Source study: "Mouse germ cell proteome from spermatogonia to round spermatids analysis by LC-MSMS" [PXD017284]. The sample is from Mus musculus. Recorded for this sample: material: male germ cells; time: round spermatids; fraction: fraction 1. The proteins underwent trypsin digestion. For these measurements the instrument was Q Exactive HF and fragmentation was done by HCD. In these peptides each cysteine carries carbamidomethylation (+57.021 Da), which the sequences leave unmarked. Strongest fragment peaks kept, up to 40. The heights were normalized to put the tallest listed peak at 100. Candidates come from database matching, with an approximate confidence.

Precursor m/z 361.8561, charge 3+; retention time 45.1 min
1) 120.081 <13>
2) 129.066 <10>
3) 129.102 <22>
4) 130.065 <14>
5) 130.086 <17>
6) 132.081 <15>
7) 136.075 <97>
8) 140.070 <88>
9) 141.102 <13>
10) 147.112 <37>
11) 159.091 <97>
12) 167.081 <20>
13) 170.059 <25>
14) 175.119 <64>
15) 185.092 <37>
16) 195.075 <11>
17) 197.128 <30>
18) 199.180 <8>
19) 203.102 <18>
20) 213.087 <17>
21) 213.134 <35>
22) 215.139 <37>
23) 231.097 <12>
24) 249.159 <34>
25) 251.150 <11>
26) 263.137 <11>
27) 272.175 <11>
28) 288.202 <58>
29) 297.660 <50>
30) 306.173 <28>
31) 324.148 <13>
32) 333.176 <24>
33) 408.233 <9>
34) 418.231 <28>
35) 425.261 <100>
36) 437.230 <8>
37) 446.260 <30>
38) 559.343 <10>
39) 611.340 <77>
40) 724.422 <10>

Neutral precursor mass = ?
It comes to 1082.546 Da, via (m/z − 1.00728) × 3.

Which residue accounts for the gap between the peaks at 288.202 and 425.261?
The difference is 137.059, which corresponds to histidine (H), residue mass 137.059.

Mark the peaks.
175.119 y_1, 288.202 y_2, 425.261 y_3, 213.134 y_3++, 611.340 y_4, 306.173 y_4++, 724.422 y_5, 231.097 b_2, 408.233 y_3-NH3, 297.660 y_4-NH3++, 418.231 y_6-H2O++, 213.087 b_2-H2O, 203.102 a_2, 251.150 int. HL, 437.230 int. IWH, 159.091 imm. W

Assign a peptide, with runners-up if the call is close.
#1 ETEIWHLR, 99%

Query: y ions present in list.
y1, y2, y3, y4 and y5.